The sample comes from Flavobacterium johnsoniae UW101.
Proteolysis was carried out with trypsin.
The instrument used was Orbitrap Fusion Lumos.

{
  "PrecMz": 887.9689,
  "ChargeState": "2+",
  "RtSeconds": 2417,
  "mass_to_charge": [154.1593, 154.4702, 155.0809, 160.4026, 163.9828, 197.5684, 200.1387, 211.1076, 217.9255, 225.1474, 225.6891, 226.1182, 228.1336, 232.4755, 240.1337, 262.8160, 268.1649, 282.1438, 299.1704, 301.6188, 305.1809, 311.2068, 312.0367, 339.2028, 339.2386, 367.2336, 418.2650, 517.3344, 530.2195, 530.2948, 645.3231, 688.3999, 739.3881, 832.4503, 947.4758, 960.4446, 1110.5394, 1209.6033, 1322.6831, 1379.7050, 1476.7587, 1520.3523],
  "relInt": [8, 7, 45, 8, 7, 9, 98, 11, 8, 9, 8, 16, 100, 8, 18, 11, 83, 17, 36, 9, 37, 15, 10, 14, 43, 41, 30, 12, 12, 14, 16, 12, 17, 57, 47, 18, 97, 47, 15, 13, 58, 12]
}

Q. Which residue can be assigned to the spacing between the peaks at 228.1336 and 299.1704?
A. Gap 71.0368: alanine (A), residue mass 71.0371.

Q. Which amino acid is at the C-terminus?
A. It is lysine (K).

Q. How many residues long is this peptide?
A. Its length is 18 residues.

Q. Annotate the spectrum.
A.
- 305.1809: y3 +GTK
- 418.2650: y4 +I
- 517.3344: y5 +V
- 688.3999: y7 +GN
- 832.4503: y9 +GS
- 947.4758: y10 +D
- 1110.5394: y11 +Y
- 1209.6033: y12 +V
- 1322.6831: y13 +L
- 1379.7050: y14 +G
- 1476.7587: y15 +P
- 228.1336: b2 +NI
- 299.1704: b3 +A
- 211.1076: b2-NH3
- 282.1438: b3-NH3
- 200.1387: a2
- 155.0809: internal PG
- 226.1182: internal APG
- 268.1649: internal PGL
- 339.2028: internal IAPG
- 367.2336: internal PGLV
- 530.2948: internal PGLVY
- 645.3231: internal PGLVYD

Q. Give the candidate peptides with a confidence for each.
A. NIAPGLVYDGSGNVIGTK
ID confidence: 0.99
Other candidates: none close

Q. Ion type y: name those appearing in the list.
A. y3, y4, y5, y7, y9, y10, y11, y12, y13, y14 and y15.

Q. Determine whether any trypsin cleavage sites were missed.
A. No.

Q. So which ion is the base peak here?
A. The signal at m/z 228.1336 is annotated b2: the first 2 residues (NI), charge 1+.